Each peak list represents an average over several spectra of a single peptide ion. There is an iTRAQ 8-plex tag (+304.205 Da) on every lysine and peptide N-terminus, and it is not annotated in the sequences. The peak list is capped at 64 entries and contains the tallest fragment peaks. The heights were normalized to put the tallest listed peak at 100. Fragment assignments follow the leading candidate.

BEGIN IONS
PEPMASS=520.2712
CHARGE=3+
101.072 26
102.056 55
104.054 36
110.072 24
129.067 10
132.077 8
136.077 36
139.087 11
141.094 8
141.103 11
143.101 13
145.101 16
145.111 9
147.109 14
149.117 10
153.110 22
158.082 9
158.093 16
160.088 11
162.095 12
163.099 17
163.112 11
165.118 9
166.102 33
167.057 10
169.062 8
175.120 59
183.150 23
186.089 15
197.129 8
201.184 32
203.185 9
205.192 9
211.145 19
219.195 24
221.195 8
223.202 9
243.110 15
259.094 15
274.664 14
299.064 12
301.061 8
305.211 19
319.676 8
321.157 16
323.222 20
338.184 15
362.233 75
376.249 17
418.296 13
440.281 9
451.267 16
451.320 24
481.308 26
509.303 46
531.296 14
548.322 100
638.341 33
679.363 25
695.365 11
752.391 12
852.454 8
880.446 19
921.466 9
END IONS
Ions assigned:
imm. Q: 101.072
imm. E: 102.056
imm. M: 104.054
imm. Y: 136.077
y1-NH3: 158.093
y1: 175.120
internal-PL-CO: 183.150
internal-GQ: 186.089
internal-PL: 211.145
internal-GGQ: 243.110
y4 2+: 274.664
intact tag: 305.211
y2-NH3: 321.157
y2: 338.184
b1: 362.233
y3: 451.267
a2: 481.308
b2: 509.303
y4-NH3: 531.296
y4: 548.322
b3: 638.341
y5: 679.363
b4: 695.365
b5: 752.391
a6: 852.454
b6: 880.446
y8: 921.466
Proposed peptides:
1. GFEGGQMPLYR, 99%
Molecular formula: C63[13C]7H107N18[15N]O19S
Protein match: Large ribosomal subunit protein uL15 (rplO, P02413)
Position in protein: 49-59
Residues the ladder does not order: none

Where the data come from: This sample is of Escherichia coli origin. Peptides were fragmented with HCD.